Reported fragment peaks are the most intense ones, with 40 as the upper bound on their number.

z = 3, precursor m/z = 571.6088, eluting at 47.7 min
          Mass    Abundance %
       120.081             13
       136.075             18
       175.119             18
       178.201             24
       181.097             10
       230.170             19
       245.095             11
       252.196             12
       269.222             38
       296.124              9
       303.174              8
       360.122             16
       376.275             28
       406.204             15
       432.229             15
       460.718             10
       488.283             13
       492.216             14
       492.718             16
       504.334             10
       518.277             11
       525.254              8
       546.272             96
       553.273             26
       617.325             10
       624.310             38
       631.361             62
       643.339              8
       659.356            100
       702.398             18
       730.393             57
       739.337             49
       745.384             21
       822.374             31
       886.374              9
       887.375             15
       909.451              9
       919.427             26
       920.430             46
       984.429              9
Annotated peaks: {"b5": 659.356, "b4": 546.272, "a5": 631.361, "b6": 730.393, "y7": 739.337, "y6": 624.310, "y8-CH4SO": 822.374, "y9-CH4SO": 919.427, "y5": 553.273, "intact tag": 230.170, "y1": 175.119, "a6": 702.398, "y9²⁺ M+1": 492.718, "int(PM[Oxidation]D)": 360.122, "y4": 406.204, "b2": 432.229, "y9²⁺": 492.216, "imm F": 120.081, "int(PM[Oxidation])": 245.095, "a4": 518.277, "y8": 886.374}
Candidate peptides:
- [TMT6plex]-SDGGLAPM[Oxidation]DAFSGSR, high
Formula: C68[13C]4H114N19[15N]O26S
Explained intensity: 68%
Backbone bonds with an ion: 10 of 14
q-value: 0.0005
Protein: 5-oxoprolinase (Oplah, Q8K010)
Position in protein: 270-284
Protein's organism: Mus musculus

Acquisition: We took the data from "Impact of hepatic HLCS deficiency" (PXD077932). The sample was prepared from Mus musculus. Recorded for this sample: run type: fraction series; material: liver; genotype: Hlcs floxed; time: 24 h fasted; tmt mix: eGFP-injected control and iCre-injected Hlcs liver knockout; fraction: 22. The enzyme used for digestion was trypsin. These are HCD spectra acquired on Orbitrap Fusion Lumos.